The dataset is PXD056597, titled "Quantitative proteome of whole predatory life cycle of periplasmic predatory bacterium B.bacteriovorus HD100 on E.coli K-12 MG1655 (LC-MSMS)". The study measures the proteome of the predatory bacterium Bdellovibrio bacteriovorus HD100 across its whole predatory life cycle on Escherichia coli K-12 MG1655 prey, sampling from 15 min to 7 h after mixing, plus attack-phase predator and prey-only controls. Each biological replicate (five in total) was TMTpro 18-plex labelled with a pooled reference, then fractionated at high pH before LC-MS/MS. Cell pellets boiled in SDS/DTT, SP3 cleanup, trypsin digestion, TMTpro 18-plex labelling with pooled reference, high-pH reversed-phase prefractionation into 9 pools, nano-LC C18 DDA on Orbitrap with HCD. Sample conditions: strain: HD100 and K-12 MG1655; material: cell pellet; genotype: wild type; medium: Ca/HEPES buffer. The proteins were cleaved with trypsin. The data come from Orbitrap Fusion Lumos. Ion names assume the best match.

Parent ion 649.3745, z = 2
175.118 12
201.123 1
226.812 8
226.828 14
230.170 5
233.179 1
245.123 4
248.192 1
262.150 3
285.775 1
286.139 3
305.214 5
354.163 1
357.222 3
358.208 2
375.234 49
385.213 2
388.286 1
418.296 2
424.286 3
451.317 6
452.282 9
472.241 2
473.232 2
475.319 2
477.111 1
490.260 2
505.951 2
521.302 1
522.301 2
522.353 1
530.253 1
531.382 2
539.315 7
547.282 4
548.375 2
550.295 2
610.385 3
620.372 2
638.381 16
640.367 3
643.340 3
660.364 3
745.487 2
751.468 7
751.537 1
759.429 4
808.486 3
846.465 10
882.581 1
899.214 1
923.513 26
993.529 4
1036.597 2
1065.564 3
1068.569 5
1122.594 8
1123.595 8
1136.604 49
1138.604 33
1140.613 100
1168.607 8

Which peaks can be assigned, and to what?
- 175.12: y1
- 245.12: y2-NH3
- 262.15: y2
- 286.14: internal IGD
- 305.21: cleaved tag
- 357.22: y3-H2O
- 358.21: y3-NH3
- 375.23: y3
- 424.29: a1
- 452.28: b1
- 473.23: y4-NH3
- 490.26: y4
- 521.30: b2-H2O
- 530.25: y5-NH3
- 539.32: b2
- 547.28: y5
- 610.39: a3
- 620.37: b3-H2O
- 638.38: b3
- 640.37: prec-H2O++
- 643.34: y6-NH3
- 660.36: y6
- 751.47: b4
- 759.43: y7
- 808.49: b5
- 846.47: y8
- 923.51: b6
- 1036.60: b7

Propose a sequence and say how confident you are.
(+304.21)-FSVIGDLSR (0.99)

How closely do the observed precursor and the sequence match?
Using the theoretical m/z of 649.3754, one obtains an error of -1.4 ppm.